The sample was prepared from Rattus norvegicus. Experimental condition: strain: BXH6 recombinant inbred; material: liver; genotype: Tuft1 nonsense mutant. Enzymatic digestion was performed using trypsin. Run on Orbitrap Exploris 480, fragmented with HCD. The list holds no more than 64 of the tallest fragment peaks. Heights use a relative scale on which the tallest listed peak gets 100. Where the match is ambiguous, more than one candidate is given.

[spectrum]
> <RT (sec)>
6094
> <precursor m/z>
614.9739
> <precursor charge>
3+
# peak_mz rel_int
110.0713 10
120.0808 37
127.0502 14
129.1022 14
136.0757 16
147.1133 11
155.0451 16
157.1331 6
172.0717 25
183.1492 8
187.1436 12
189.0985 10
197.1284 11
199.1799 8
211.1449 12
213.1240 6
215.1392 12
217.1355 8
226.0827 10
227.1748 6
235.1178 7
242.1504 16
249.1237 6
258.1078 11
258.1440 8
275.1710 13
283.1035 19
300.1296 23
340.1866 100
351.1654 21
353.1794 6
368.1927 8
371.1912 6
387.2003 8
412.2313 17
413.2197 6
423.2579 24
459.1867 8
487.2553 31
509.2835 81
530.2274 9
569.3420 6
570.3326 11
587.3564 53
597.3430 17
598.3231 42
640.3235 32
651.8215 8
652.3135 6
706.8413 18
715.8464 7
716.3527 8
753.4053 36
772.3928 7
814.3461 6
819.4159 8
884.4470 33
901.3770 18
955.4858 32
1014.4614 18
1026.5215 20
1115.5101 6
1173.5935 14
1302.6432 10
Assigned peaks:
y1 147.1133
y2 275.1710
y3 412.2313
y4 509.2835
y5 640.3235
y6 753.4053
y7 884.4470
y8 955.4858
y9 1026.5215
y10 1173.5935
y11 1302.6432
y11²⁺ 651.8215
y12²⁺ 715.8464
y13²⁺ 772.3928
b2 172.0717
b3 300.1296
b4 413.2197
y1-H2O 129.1022
y2-NH3 258.1440
y12-H2O²⁺ 706.8413
b2-NH3 155.0451
b3-NH3 283.1035
b6-H2O 652.3135
int. PH 235.1178
int. QL 242.1504
int. QE 258.1078
int. LQE-H2O 353.1794
int. LQE 371.1912
immonium H 110.0713
immonium F 120.0808
y12²⁺ 13C 716.3527
Candidate: GNQLQEFAAMLMPHQK - 99%
Modified residues: none
Formula: C80H127N23O23S2
Matched intensity: 51%
Bond coverage: 14 of 15
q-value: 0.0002
Species: Rattus norvegicus
Order taken from the database: G1-N2